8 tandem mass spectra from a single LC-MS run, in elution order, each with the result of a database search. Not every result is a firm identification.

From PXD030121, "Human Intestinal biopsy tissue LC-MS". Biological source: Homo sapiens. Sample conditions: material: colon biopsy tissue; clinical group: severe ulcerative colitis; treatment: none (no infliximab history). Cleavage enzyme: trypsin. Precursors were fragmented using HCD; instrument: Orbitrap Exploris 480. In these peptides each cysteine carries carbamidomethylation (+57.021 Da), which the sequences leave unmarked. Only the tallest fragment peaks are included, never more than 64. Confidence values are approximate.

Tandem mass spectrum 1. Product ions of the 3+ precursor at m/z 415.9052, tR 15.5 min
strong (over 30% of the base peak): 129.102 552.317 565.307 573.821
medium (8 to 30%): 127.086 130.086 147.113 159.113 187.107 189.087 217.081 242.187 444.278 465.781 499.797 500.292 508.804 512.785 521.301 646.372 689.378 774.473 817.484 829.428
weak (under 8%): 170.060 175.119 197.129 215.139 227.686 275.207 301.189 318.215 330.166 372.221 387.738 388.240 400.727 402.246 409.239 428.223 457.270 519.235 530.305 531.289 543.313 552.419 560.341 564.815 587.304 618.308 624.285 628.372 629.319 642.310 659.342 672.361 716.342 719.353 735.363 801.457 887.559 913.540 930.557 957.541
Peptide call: VSELKEELK[+43.0058]K
Estimated probability: 70%
Other contenders: VSELK[+43.0058]EELKK 10%
Same sequence; the site is what is uncertain.
Labelled peaks under the best match: [(129.102, "y1-H2O+"), (130.086, "y1-NH3+"), (147.113, "y1+"), (159.113, "a2+"), (187.107, "b2+"), (301.189, "y2-NH3+"), (318.215, "y2+"), (330.166, "internal SEL"), (400.727, "y6-NH3++"), (409.239, "y6++"), (457.270, "y7-NH3++"), (465.781, "y7++"), (521.301, "y8-H2O++"), (530.305, "y8++"), (543.313, "y4-NH3+"), (560.341, "y4+"), (564.815, "y9-H2O++"), (565.307, "y9-NH3++"), (573.821, "y9++"), (672.361, "y5-NH3+"), (689.378, "y5+"), (817.484, "y6+"), (913.540, "y7-NH3+"), (930.557, "y7+")]

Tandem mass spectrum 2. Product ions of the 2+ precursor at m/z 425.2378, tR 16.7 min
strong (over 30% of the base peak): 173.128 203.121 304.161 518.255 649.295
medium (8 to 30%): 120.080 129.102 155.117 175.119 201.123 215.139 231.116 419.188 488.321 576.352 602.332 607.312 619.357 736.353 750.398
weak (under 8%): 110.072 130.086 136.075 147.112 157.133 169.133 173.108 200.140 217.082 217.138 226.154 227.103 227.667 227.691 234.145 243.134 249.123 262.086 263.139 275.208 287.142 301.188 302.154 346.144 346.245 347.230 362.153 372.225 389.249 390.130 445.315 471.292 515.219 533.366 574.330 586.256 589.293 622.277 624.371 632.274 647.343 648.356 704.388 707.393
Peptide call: VMMVAK[+43.0058]K
Estimated probability: 90%
Other contenders: none found
Molecular formula: C36H68N10O9S2
Calculated monoisotopic mass: 848.4612 Da
Bonds covered: 5 of 6
Stretches of unproven order: A5-K6
Labelled peaks: [(129.102, "y1-H2O+"), (130.086, "y1-NH3+"), (147.112, "y1+"), (203.121, "a2+"), (231.116, "b2+"), (301.188, "y2-NH3+"), (302.154, "internal MVA"), (362.153, "b3+"), (372.225, "y3-NH3+"), (389.249, "y3+"), (471.292, "y4-NH3+"), (488.321, "y4+"), (602.332, "y5-NH3+"), (619.357, "y5+"), (750.398, "y6+")]

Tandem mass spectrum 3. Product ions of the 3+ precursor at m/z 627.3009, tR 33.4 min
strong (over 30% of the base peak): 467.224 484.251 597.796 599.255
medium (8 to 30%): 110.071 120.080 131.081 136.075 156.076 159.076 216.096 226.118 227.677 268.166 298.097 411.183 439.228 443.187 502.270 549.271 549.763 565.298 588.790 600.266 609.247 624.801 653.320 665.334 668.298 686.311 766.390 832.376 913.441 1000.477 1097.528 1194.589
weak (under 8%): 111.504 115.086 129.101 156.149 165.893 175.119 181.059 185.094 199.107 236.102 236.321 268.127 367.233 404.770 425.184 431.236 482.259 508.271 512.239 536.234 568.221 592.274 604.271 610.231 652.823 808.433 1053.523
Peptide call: SAGTGSPQPPSFTYAQQR
Estimated probability: 99%
Other contenders: none found
Molecular formula: C81H122N24O28
Calculated monoisotopic mass: 1878.8860 Da
Bonds covered: 11 of 17
Stretches of unproven order: S1-A2, T4-Q8
Labelled peaks: [(120.080, "immonium F"), (131.081, "a2+"), (136.075, "immonium Y"), (159.076, "b2+"), (175.119, "y1+"), (185.094, "internal SP"), (216.096, "b3+"), (226.118, "internal PQ"), (431.236, "y3+"), (443.187, "b6-H2O+"), (502.270, "y4+"), (549.271, "y9++"), (588.790, "y10-H2O++"), (597.796, "y10++"), (652.823, "y11-H2O++"), (653.320, "y11-NH3++"), (665.334, "y5+"), (668.298, "b8-H2O+"), (686.311, "b8+"), (766.390, "y6+"), (913.441, "y7+"), (1000.477, "y8+"), (1097.528, "y9+"), (1194.589, "y10+")]

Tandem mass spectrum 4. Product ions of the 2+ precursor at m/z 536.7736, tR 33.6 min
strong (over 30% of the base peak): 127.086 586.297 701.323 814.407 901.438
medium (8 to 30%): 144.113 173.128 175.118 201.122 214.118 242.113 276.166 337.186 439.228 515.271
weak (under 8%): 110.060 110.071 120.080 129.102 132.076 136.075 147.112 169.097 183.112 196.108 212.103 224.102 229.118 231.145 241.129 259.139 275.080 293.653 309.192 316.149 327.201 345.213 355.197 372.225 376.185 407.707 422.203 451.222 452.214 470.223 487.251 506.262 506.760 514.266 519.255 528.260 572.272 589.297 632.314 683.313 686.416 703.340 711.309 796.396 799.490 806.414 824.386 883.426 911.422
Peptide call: K[+43.0058]SLDFYTR
Estimated probability: 85%
Other contenders: none found
Molecular formula: C48H73N13O15
Calculated monoisotopic mass: 1071.5349 Da
Bonds covered: 7 of 7
Stretches of unproven order: none
Labelled peaks: [(120.080, "immonium F"), (136.075, "immonium Y"), (144.113, "a1+"), (173.128, "internal SL-CO"), (175.118, "y1+"), (183.112, "internal SL-H2O"), (201.122, "internal SL"), (229.118, "internal LD"), (231.145, "a2+"), (241.129, "b2-H2O+"), (242.113, "b2-NH3+"), (259.139, "b2+"), (276.166, "y2+"), (293.653, "y4++"), (316.149, "internal SLD"), (355.197, "b3-NH3+"), (372.225, "b3+"), (376.185, "internal LDF"), (407.707, "y6++"), (422.203, "y3-NH3+"), (439.228, "y3+"), (451.222, "y7++"), (470.223, "b4-NH3+"), (487.251, "b4+"), (528.260, "precursor-NH3++"), (586.297, "y4+"), (683.313, "y5-H2O+"), (701.323, "y5+"), (796.396, "y6-H2O+"), (814.407, "y6+"), (883.426, "y7-H2O+"), (901.438, "y7+")]

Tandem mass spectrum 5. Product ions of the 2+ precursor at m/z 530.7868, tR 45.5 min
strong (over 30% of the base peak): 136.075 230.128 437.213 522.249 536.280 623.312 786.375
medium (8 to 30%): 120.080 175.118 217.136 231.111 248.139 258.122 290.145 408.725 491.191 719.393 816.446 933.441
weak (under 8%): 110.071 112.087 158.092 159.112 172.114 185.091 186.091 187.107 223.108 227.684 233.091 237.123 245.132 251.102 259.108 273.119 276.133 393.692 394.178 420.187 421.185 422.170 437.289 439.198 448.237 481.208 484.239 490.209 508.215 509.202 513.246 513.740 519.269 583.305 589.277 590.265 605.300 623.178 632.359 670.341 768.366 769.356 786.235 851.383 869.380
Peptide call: MLPSLADVSK
Estimated probability: 75%
Other contenders: none found
Labelled peaks: [(217.136, "a2+"), (245.132, "b2+"), (408.725, "y8++"), (448.237, "y4+"), (519.269, "y5+"), (632.359, "y6+"), (719.393, "y7+"), (816.446, "y8+")]

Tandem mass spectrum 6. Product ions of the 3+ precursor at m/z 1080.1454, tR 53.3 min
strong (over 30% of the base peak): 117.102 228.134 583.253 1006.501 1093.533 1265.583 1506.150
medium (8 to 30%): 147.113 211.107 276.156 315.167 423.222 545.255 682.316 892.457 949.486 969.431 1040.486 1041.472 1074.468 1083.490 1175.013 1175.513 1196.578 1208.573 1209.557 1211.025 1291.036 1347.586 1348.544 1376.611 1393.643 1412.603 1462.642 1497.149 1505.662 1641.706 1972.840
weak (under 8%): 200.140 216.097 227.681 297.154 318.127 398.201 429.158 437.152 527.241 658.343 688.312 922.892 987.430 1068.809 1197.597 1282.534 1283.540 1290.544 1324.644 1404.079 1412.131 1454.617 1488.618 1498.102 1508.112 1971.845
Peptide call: VQSTELCAGHLAGGTDSCQ[+0.9840]GDSGGPLVCFEK
Estimated probability: 60%
Other contenders: none found
Labelled peaks: [(147.113, "y1+"), (200.140, "a2+"), (211.107, "b2-NH3+"), (216.097, "internal QS"), (228.134, "b2+"), (276.156, "y2+"), (297.154, "b3-H2O+"), (315.167, "b3+"), (398.201, "y6++"), (423.222, "y3+"), (437.152, "internal CFE"), (527.241, "b5-H2O+"), (545.255, "b5+"), (583.253, "y4+"), (658.343, "b6+"), (682.316, "y5+"), (892.457, "y7+"), (922.892, "b18++"), (949.486, "y8+"), (987.430, "b19++"), (1006.501, "y9+"), (1074.468, "precursor-NH3+++"), (1083.490, "b10+"), (1093.533, "y10+"), (1175.513, "y23++"), (1196.578, "b11+"), (1208.573, "y11+"), (1211.025, "y24++"), (1265.583, "y12+"), (1282.534, "y25-NH3++"), (1291.036, "y25++"), (1324.644, "b13+"), (1347.586, "y26++"), (1376.611, "y13-H2O+"), (1412.131, "y27++"), (1462.642, "y28++"), (1497.149, "y29-H2O++"), (1506.150, "y29++"), (1641.706, "y15+"), (1971.845, "y19+"), (1972.840, "y19+ isotope")]

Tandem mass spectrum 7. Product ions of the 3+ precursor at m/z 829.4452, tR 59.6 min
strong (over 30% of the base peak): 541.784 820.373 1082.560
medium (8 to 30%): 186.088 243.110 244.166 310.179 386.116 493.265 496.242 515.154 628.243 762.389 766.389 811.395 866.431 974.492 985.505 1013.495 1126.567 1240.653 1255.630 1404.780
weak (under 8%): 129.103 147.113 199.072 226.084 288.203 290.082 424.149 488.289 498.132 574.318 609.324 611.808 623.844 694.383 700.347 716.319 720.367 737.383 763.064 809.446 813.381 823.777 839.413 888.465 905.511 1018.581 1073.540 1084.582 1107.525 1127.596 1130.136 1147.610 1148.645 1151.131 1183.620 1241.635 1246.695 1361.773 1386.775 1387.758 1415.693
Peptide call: GQAGGK[+43.0058]LHIIEVGTPPTGNQPFPK
Estimated probability: 85%
Other contenders: none found
Molecular formula: C111H176N32O33
Calculated monoisotopic mass: 2485.3078 Da
Bonds covered: 12 of 23
Stretches of unproven order: G1-Q2, A3-I9, T17-Q20, P21-F22
Labelled peaks: [(129.103, "y1-H2O+"), (147.113, "y1+"), (186.088, "b2+"), (243.110, "internal NQ"), (244.166, "y2+"), (488.289, "y4+"), (493.265, "y9++"), (541.784, "y10++"), (574.318, "b11++"), (611.808, "y12-H2O++"), (623.844, "b12++"), (694.383, "b14-NH3++"), (823.777, "precursor-NH3+++"), (888.465, "y8+"), (905.511, "b9+"), (985.505, "y9+"), (1018.581, "b10+"), (1082.560, "y10+"), (1147.610, "b11+"), (1151.131, "y22++"), (1183.620, "y11+"), (1240.653, "y12+"), (1246.695, "b12+"), (1386.775, "b14-H2O+"), (1387.758, "b14-NH3+"), (1404.780, "b14+")]

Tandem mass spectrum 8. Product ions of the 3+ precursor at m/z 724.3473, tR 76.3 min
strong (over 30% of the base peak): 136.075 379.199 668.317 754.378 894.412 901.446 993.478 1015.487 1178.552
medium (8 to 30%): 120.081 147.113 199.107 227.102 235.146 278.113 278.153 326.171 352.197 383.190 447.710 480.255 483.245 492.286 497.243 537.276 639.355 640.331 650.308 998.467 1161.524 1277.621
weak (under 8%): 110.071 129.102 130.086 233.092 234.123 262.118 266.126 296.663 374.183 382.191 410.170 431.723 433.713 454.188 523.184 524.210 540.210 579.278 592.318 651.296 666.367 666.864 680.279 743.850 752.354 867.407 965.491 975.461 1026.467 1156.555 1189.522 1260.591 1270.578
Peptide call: TLHQGMPEVYNFDFITMK
Estimated probability: 99%
Other contenders: none found
Molecular formula: C99H147N23O28S2
Calculated monoisotopic mass: 2170.0227 Da
Bonds covered: 15 of 17
Stretches of unproven order: T1-H3
Labelled peaks: [(110.071, "immonium H"), (120.081, "immonium F"), (129.102, "y1-H2O+"), (130.086, "y1-NH3+"), (136.075, "immonium Y"), (147.113, "y1+"), (199.107, "internal PE-CO"), (227.102, "internal PE"), (234.123, "internal NF-CO"), (262.118, "internal NF"), (266.126, "internal HQ"), (278.113, "internal YN"), (278.153, "y2+"), (326.171, "internal PEV"), (352.197, "b3+"), (374.183, "b7-H2O++"), (379.199, "y3+"), (383.190, "b7++"), (410.170, "internal FDF"), (447.710, "b8++"), (454.188, "internal HQGM"), (480.255, "b4+"), (492.286, "y4+"), (497.243, "b9++"), (524.210, "internal NFDF"), (537.276, "b5+"), (540.210, "internal YNFD"), (639.355, "y5+"), (650.308, "b6-H2O+"), (651.296, "b6-NH3+"), (668.317, "b6+"), (743.850, "y12-NH3++"), (752.354, "y12++"), (754.378, "y6+"), (894.412, "b8+"), (901.446, "y7+"), (965.491, "a9+"), (975.461, "b9-H2O+"), (993.478, "b9+"), (998.467, "y8-NH3+"), (1015.487, "y8+"), (1161.524, "y9-NH3+"), (1178.552, "y9+"), (1260.591, "y10-NH3+"), (1270.578, "b11+"), (1277.621, "y10+")]